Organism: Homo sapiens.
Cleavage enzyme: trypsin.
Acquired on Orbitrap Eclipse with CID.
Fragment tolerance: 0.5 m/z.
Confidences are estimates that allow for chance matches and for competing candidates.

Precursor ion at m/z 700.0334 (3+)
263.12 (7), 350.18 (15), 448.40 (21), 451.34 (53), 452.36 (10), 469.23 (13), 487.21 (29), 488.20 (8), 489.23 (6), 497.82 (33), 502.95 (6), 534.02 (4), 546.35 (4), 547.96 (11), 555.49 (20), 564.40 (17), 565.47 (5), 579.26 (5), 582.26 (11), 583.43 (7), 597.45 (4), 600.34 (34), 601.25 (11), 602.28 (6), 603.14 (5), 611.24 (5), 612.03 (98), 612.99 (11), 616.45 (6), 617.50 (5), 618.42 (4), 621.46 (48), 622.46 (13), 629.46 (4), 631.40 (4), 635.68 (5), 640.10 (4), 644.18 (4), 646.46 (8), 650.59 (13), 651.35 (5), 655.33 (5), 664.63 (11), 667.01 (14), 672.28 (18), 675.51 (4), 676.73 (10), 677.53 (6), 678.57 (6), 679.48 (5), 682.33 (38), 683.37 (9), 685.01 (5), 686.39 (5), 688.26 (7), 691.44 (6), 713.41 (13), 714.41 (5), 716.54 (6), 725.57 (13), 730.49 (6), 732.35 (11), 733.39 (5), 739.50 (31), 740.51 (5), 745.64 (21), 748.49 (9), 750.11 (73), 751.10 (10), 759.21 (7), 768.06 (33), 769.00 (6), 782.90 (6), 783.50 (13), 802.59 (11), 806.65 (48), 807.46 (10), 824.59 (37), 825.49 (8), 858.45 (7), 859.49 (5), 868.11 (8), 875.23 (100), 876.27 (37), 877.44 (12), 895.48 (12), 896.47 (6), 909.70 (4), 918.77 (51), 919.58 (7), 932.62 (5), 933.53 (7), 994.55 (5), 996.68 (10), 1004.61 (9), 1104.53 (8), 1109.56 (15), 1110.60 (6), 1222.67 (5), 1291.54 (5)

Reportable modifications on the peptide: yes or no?
Yes, the peptide carries a TMTpro tag on the N-terminus and oxidation on M15.

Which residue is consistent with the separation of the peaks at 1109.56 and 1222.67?
A residue mass of 113.08, that of leucine or isoleucine (L/I), matches the observed gap of 113.11.

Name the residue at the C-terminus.
M (methionine).

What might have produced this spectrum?
[TMTpro]-AQLDYVDLYLIHSPM[Oxidation] 95%

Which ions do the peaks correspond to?
263.12: y2; 350.18: y3; 448.40: b5^2+; 469.23: y4-H2O; 487.21: y4; 488.20: y4 13C; 497.82: b6^2+; 546.35: b7-H2O^2+; 555.49: b7^2+; 582.26: y5-H2O; 600.34: y5; 601.25: y5 13C; 612.03: b8^2+; 713.41: y6; 732.35: b4 or y12-H2O^2+; 750.11: b10^2+; 806.65: b11^2+; 858.45: y7-H2O; 859.49: y7-H2O 13C; 875.23: b12^2+; 895.48: b5; 896.47: b5 13C; 918.77: b13^2+; 994.55: b6; 1104.53: y9; 1109.56: b7; 1110.60: b7 13C; 1222.67: b8

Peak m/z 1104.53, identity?
You are looking at y9 at m/z 1104.53, which corresponds to the last 9 residues (DLYLIHSPM), charge 1+.